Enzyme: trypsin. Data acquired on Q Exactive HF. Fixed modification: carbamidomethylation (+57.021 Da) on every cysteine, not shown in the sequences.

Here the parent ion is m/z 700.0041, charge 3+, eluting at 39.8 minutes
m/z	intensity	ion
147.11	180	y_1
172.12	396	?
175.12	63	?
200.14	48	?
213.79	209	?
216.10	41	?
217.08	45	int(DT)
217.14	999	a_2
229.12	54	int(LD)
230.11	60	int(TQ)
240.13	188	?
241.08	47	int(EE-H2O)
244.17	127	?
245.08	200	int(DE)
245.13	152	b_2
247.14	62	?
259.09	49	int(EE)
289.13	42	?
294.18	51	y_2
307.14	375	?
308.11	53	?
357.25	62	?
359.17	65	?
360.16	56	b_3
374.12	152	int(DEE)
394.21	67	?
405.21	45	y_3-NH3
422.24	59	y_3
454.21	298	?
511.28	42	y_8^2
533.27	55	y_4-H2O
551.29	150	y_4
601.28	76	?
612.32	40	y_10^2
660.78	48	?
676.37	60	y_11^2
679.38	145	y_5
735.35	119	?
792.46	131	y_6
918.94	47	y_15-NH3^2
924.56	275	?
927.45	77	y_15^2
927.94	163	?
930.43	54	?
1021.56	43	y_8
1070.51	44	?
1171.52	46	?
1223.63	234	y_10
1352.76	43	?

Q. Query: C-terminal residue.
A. K, lysine.

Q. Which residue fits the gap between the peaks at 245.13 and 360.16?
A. The spacing of 115.03 matches aspartate (D), whose residue mass is 115.03.

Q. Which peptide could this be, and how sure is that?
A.
1. MLDEEEKSDTQLKEQFK (0.99)

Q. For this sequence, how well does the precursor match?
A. That is an error of -1.5 ppm, since the calculated m/z is 700.0051.

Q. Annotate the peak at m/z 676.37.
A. The peak at m/z 676.37 is the ion y_11^2, which here means the last 11 residues (KSDTQLKEQFK), charge 2+.

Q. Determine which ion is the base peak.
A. m/z 217.14 is assigned as a_2, that is, the first 2 residues (ML), charge 1+, minus CO.

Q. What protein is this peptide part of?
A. ALIX V-shaped domain-containing protein (DPMN_056792, A0A9D4HTJ0), residues 120 to 136.